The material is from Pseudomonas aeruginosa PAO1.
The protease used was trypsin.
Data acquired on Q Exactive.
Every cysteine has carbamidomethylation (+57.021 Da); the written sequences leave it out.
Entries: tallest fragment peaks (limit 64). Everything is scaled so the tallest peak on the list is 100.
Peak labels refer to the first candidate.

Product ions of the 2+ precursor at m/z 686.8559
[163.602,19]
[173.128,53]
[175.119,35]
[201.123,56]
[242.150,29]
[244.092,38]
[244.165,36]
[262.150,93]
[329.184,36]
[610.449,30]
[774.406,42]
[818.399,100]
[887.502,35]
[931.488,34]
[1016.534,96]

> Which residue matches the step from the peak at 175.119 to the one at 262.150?
The interval measures 87.031 and matches serine (S), residue mass 87.032.

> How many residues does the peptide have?
13 amino acid residues.

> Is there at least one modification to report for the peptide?
No, none to report.

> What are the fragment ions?
175.119 y1 +R | 262.150 y2 +S | 774.406 y7 | 887.502 y8 +L | 1016.534 y9 +E | 244.092 b3 +GGE

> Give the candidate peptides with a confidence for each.
GGEIELLNIGDSR (confidence 99%)

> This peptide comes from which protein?
PPM-type phosphatase domain-containing protein (PA0469, Q9I649), residues 113 to 125.